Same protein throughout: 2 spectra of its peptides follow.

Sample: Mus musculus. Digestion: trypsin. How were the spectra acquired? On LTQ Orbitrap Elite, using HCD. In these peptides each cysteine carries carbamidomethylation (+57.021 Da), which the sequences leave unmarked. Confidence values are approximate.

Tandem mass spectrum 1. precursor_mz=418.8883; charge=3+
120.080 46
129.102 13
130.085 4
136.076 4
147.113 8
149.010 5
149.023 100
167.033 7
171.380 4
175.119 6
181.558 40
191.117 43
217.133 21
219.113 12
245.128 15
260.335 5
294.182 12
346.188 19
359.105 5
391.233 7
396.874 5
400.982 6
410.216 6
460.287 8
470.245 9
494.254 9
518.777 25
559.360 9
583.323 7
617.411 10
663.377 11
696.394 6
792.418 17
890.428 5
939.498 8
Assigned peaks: 120.080 [Imm-F], 191.117 [a2], 518.777 [y9++], 346.188 [y9+++], 792.418 [y7], 129.102 [y1-H2O], 219.113 [b2], 294.182 [y2], 663.377 [y6], 470.245 [y8++], 147.113 [y1], 939.498 [y8], 391.233 [y3], 130.085 [y1-NH3]
Putative peptide: AFPFESGKPFK, probability 0.99

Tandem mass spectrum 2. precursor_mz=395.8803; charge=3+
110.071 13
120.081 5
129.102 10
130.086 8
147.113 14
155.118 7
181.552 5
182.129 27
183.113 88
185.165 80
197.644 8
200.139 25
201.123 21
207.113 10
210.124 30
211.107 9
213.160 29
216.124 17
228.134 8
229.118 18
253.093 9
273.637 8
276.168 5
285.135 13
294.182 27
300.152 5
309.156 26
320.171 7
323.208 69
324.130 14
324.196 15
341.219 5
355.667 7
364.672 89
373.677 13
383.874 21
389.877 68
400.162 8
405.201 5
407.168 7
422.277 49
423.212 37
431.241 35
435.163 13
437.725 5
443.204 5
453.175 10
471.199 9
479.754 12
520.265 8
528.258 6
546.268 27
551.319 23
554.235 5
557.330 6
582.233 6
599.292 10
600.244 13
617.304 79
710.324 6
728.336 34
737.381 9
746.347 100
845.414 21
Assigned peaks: 746.347 [y6], 364.672 [y6-H2O++], 185.165 [internal-VL-CO], 617.304 [y5], 323.208 [b3-H2O], 389.877 [prec-H2O+++], 422.277 [b4-H2O], 423.212 [y7++], 431.241 [y3], 728.336 [y6-H2O], 210.124 [b2-H2O], 213.160 [internal-VL], 546.268 [y4], 294.182 [y2], 309.156 [y5++], 200.139 [a2], 551.319 [b5-H2O], 201.123 [internal-VE-CO], 845.414 [y7], 229.118 [internal-VE], 216.124 [y3++], 324.196 [b3-NH3], 324.130 [internal-ADH], 147.113 [y1], 110.071 [Imm-H], 373.677 [y6++], 285.135 [internal-HF], 479.754 [y8++], 129.102 [y1-H2O], 599.292 [y5-H2O], 453.175 [internal-EADH], 471.199 [internal-ADHF], 253.093 [internal-DH], 211.107 [b2-NH3], 737.381 [b7-H2O], 130.086 [y1-NH3], 273.637 [y4++], 520.265 [b9++], 228.134 [b2], 400.162 [internal-DHF], 320.171 [y8+++], 528.258 [y4-H2O], 437.725 [b8-H2O++], 341.219 [b3], 120.081 [Imm-F], 300.152 [y5-H2O++]
Putative peptide: QVLVEADHFK, probability 0.99

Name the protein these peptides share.
Galectin-3 (Lgals3, P16110).

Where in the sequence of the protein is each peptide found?
AFPFESGKPFK (203-213), QVLVEADHFK (215-224).

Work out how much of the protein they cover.
21 of 264 residues, which is 8%.